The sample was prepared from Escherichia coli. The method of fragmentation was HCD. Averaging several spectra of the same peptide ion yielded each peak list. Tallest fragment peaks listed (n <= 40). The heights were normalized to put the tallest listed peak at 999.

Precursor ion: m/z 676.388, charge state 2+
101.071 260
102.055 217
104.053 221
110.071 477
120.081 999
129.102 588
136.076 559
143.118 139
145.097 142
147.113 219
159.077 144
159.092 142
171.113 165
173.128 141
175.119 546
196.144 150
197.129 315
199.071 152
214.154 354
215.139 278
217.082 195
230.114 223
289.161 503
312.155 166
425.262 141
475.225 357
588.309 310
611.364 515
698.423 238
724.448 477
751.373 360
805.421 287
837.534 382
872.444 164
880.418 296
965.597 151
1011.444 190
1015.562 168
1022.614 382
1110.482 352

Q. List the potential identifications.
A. ESIGQLISVLHR
Match confidence: near certain
Could also be: none close

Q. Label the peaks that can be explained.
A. 175.119 [y1] | 425.262 [y3] | 611.364 [y5] | 724.448 [y6] | 837.534 [y7] | 965.597 [y8] | 1022.614 [y9] | 217.082 [b2] | 199.071 [b2-H2O] | 312.155 [b3-H2O] | 102.055 [a1] | 101.071 [immonium Q] | 110.071 [immonium H]